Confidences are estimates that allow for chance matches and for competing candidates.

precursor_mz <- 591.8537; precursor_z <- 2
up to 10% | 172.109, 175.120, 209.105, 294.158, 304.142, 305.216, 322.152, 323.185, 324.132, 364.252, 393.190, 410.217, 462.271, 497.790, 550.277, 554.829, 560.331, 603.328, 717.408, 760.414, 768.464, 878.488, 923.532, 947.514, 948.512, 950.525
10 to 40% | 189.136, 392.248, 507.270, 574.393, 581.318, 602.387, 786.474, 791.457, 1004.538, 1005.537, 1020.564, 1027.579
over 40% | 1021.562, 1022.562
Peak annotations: 175.120 -> y1, 581.318 -> y4, 791.457 -> y6, 392.248 -> b1, 602.387 -> b3, 364.252 -> a1, 574.393 -> a3, 305.216 -> cleaved tag
Candidate sequences:
1) (tmtpro)-SPIYRSR (low)
Measured neutral mass: 1181.693 Da

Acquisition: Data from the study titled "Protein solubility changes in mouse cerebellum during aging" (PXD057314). Derived from Mus musculus. Conditions of this sample: run type: fraction series; material: cerebellum; fraction: 64. The enzyme used for digestion was trypsin. The instrument in this experiment was Orbitrap Exploris 480; ions were fragmented by HCD.